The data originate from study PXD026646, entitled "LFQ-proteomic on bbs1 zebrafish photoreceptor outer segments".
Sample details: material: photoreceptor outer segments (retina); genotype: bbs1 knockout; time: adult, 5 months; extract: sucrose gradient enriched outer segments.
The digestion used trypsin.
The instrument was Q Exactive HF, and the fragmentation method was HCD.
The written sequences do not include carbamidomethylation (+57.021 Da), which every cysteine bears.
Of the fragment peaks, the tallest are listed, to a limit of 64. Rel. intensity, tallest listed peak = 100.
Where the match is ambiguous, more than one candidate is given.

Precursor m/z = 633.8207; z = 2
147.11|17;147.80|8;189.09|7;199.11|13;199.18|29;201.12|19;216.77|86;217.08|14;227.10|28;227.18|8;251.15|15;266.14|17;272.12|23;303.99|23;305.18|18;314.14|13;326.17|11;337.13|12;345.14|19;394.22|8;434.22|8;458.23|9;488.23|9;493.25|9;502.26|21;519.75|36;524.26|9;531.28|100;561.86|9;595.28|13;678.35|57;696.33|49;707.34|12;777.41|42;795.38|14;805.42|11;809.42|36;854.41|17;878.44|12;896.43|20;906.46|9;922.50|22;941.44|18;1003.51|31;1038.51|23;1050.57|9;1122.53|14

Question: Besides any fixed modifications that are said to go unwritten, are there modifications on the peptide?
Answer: No modifications to list.

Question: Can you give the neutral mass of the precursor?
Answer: 1265.627 Da [(m/z − 1.00728) × 2].

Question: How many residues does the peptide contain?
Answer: The peptide has 11 residues.

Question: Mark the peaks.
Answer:
189.09	a2
217.08	b2
345.14	b3
458.23	b4
524.26	y4
595.28	y5
696.33	y6
809.42	y7
922.50	y8
1050.57	y9

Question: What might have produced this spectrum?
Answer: SEQLLTAFSDR
Match confidence: 99%